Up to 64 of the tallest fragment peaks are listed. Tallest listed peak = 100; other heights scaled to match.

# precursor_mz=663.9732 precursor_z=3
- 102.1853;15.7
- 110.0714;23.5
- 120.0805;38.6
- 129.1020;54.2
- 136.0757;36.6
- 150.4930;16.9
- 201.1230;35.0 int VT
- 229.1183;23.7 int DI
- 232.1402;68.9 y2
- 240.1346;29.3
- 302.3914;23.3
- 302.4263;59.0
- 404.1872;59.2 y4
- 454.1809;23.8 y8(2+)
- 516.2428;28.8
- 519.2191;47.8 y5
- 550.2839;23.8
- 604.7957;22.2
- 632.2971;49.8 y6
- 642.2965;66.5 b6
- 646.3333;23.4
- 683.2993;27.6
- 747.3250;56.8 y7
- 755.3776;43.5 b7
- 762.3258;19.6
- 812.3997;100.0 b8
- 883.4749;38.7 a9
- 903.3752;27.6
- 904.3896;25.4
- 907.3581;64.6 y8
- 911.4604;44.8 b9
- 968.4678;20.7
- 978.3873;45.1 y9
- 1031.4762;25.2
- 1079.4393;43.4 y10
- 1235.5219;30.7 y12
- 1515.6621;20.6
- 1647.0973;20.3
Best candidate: DRQGNAIGVTAC[Carbamidomethyl]DIDGDGR
Estimated probability: 99%
Elemental formula: C77H128N28O32S
Precursor error: +0.4 ppm
Explained intensity: 59%
Backbone bonds with an ion: 11 of 18
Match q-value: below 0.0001
Taxon: Homo sapiens
Order not shown by the fragments: D1-A6, G16-D17, G18-R19

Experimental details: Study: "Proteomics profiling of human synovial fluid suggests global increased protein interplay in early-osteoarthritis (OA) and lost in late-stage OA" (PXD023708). The sample material stems from Homo sapiens. Conditions of this sample: material: synovial fluid; clinical group: knee osteoarthritis. The peptides result from digestion with trypsin. Instrument: Q Exactive HF-X, HCD.